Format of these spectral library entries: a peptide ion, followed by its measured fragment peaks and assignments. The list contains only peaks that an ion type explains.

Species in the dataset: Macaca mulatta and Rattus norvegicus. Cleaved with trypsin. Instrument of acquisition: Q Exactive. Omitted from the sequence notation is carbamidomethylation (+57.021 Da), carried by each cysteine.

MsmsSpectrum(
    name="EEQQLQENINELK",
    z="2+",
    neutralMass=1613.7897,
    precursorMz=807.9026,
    data={129.102: (662, "y1-H2O"), 130.086: (237, "y1-NH3"), 147.112: (462, "y1"), 228.133: (100, "internal NI"), 231.097: (219, "a2"), 240.098: (554, "internal EQ-H2O"), 241.081: (646, "b2-H2O"), 242.149: (168, "internal QL"), 244.092: (198, "internal EN"), 257.124: (508, "internal QQ"), 258.109: (392, "internal EQ"), 259.093: (96, "b2"), 260.196: (322, "y2"), 339.165: (68, "internal ENI-H2O"), 357.176: (91, "internal ENI"), 368.155: (78, "internal EQQ-H2O"), 369.139: (1000, "b3-H2O"), 371.231: (162, "y3-H2O"), 386.166: (331, "internal EQQ"), 387.153: (178, "b3"), 389.240: (68, "y3"), 486.255: (88, "y4-NH3"), 497.197: (387, "b4-H2O"), 503.279: (620, "y4"), 515.208: (62, "b4"), 610.282: (170, "b5-H2O"), 616.372: (307, "y5"), 669.855: (225, "y11-H2O++"), 730.408: (571, "y6"), 841.434: (94, "y7-H2O"), 859.449: (941, "y7"), 969.491: (174, "y8-H2O"), 970.488: (533, "y8-NH3"), 987.512: (843, "y8"), 1100.595: (747, "y9"), 1211.627: (195, "y10-NH3"), 1228.658: (266, "y10")}
)
Match confidence: almost certain, 99%